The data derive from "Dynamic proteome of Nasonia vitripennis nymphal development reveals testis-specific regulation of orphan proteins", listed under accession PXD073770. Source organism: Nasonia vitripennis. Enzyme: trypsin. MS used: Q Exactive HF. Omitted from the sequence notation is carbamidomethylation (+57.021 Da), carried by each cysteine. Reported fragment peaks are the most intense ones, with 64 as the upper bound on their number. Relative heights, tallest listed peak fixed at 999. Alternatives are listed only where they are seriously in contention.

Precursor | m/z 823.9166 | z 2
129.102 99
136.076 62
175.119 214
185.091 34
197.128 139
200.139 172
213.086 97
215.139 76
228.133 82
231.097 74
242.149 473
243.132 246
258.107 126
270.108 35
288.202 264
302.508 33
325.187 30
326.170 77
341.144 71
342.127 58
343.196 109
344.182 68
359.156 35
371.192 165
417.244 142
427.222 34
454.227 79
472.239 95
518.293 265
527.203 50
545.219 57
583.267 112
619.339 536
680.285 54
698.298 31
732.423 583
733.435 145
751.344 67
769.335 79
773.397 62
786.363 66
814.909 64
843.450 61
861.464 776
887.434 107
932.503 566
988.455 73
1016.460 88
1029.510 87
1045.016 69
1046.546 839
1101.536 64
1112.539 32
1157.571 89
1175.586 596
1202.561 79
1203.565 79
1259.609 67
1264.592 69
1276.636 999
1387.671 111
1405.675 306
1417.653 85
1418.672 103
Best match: GALETENAELTTELR
Probability: 0.99
Formula: C68H115N19O28 | Precursor error: +1.7 ppm | Bond coverage: 12 of 14
Assignments:
- 1276.64: y11
- 1046.55: y9
- 861.46: y7
- 1175.59: y10
- 732.42: y6
- 932.50: y8
- 619.34: y5
- 242.15: b3
- 1405.68: y12
- 518.29: y4
- 288.20: y2
- 243.13: internal LE
- 175.12: y1
- 371.19: b4
- 417.24: y3
- 197.13: internal LT-H2O
- 583.27: b6-H2O
- 1387.67: y12-H2O
- 343.20: a4
- 213.09: internal ET-H2O
- 472.24: b5
- 1157.57: y10-H2O
- 1029.51: y9-NH3
- 769.34: b8-NH3
- 454.23: b5-H2O
- 326.17: internal LET-H2O
- 215.14: internal LT
- 231.10: internal ET
- 344.18: internal LET
- 1259.61: y11-NH3
- 786.36: b8
- 814.91: precursor-H2O++
- 843.45: y7-H2O
- 698.30: b7-NH3